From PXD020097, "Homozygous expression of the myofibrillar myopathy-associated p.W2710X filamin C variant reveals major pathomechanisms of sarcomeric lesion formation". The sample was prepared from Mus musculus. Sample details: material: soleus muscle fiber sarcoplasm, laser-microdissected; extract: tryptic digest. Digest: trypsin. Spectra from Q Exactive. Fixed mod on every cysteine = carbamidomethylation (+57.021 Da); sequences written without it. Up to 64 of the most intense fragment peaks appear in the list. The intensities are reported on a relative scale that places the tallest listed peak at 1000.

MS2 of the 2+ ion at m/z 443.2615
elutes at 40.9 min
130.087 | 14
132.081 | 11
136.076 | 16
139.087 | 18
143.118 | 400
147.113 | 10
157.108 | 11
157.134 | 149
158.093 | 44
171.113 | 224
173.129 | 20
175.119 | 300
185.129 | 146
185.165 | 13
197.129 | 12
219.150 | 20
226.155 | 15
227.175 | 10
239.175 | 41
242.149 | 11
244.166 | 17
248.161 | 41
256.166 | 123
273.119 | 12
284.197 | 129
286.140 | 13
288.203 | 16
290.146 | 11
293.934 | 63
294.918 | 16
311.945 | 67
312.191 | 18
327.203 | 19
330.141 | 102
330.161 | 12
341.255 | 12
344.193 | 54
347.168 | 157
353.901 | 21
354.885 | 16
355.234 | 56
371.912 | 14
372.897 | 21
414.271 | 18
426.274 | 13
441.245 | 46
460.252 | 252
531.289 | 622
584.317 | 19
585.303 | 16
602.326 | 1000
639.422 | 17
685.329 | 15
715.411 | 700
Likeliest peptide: AVIAAIGDR (prob. 99%)
Modifications: none; Precursor mass error: +0.5 ppm; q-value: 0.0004; From protein: Myosin-7 (Myh7, Q91Z83); Location: 196-204; Taxon: Mus musculus; Measured neutral mass: 884.508 Da
Fragment matches: y1+ at 175.119, y2+ at 290.146, y3+ at 347.168, y4+ at 460.252, y5+ at 531.289, y6+ at 602.326, y7+ at 715.411, b2+ at 171.113, b3+ at 284.197, b4+ at 355.234, b5+ at 426.274, y1-H2O+ at 157.108, y1-NH3+ at 158.093, y2-NH3+ at 273.119, y3-NH3+ at 330.141, y6-H2O+ at 584.317, y6-NH3+ at 585.303, a2+ at 143.118, internal-IA-CO at 157.134, internal-IA at 185.129, internal-AIG at 242.149, internal-IAA at 256.166, internal-IGD at 286.140